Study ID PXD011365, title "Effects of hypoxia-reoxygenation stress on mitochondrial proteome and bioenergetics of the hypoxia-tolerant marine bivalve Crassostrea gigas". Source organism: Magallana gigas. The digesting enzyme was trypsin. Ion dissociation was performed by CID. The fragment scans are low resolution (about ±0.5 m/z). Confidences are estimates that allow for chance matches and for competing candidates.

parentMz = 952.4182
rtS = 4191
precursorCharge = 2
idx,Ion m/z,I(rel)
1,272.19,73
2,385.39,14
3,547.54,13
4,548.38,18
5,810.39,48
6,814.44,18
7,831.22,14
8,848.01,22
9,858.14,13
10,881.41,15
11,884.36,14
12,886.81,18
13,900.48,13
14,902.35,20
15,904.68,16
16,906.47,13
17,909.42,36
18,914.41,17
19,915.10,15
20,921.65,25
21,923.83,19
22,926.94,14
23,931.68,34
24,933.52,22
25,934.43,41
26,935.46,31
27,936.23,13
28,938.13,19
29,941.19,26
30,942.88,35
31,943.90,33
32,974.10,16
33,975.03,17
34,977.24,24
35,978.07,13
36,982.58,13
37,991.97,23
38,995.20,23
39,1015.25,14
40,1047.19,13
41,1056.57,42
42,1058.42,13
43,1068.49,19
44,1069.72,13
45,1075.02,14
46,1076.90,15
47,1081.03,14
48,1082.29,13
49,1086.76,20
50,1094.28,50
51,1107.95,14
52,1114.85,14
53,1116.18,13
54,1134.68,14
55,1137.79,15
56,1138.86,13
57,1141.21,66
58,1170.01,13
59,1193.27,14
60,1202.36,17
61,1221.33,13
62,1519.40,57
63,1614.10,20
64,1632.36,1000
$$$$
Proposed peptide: [+42.0106]-M[+15.9949]QNETGEFVDM[+15.9949]YIPR
Chance of being right: 99%
Mods: acetylation on the N-terminus, oxidation on M1 and oxidation on M11; Elemental formula: C81H122N20O29S2; Calculated mass: 1902.8128 Da; Precursor mass error: +4.7 ppm
Identified fragments: 272.19 y2, 810.39 y6, 909.42 y7, 1056.57 y8, 848.01 b7, 995.20 b8, 1094.28 b9, 1519.40 b12, 1632.36 b13, 977.24 b8-H2O, 978.07 b8-H2O M+1